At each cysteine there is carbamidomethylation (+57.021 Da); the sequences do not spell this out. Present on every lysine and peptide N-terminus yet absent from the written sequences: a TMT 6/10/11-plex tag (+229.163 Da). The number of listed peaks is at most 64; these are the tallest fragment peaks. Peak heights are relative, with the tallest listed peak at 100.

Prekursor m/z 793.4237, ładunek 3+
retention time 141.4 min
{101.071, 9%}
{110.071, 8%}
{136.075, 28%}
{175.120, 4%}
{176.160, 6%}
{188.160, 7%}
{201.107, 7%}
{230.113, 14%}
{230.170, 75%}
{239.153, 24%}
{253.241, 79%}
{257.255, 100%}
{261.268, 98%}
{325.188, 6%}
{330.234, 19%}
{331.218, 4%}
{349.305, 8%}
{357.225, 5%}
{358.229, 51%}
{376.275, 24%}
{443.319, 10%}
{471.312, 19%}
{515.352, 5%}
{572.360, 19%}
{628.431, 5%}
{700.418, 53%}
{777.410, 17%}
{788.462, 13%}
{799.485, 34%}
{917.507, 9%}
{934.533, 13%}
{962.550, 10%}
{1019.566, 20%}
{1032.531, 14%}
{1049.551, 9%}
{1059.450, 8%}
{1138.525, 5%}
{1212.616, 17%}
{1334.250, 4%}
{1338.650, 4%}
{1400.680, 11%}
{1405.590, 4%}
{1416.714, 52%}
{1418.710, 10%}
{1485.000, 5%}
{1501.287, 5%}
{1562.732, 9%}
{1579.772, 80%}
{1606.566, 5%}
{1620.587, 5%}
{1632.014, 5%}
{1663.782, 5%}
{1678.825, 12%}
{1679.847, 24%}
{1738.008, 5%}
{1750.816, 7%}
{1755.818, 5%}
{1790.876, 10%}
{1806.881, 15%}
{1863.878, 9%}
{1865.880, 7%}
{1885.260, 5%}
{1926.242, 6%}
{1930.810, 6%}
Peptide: QITQVYGFYDECLRK
Match confidence: firm, 99%
Elemental formula: C102[13C]8H170N24[15N]2O30S | Calculated monoisotopic mass: 2377.2506 Da | Backbone bonds with an ion: 11 of 14 | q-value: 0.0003 | Neutral mass: 2377.249 Da | Order not shown by the fragments: E11-R14
Annotation: 376.28 = y1 +K, 934.53 = y5, 1049.55 = y6 +D, 1212.62 = y7 +Y, 1416.71 = y9 +GF, 1579.77 = y10 +Y, 1678.83 = y11 +V, 358.23 = b1 +Q, 471.31 = b2 +I, 572.36 = b3 +T, 700.42 = b4 +Q, 799.49 = b5 +V, 962.55 = b6 +Y, 1019.57 = b7 +G, 515.35 = y2-NH3, 628.43 = y3-NH3, 788.46 = y4-NH3, 917.51 = y5-NH3, 1032.53 = y6-NH3, 1562.73 = y10-NH3, 330.23 = a1, 443.32 = a2, 230.11 = int(TQ), 101.07 = imm Q, 136.08 = imm Y, 230.17 = cleaved tag

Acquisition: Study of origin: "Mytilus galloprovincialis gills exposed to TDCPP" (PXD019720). Sample: Mytilus galloprovincialis. Mediterranean mussels were exposed for 7 and 28 days to seawater (control), an acetone solvent control, or 10 µg/L of the flame retardant TDCPP, and their gill proteomes were compared. Gill protein pools from the six treatments were labelled with TMT 6-plex, with one pool per treatment in each of three multiplexed experiments. Each experiment was split into eight high-pH reversed-phase fractions. Sample details: run type: fraction series; material: gills; mixed conditions: control, solvent control (acetone) and TDCPP 10 µg/L at 7 and 28 days; extract: high pH reversed-phase peptide fraction; fraction: fraction 6. Proteolysis: trypsin. Acquisition instrument: LTQ Orbitrap Elite.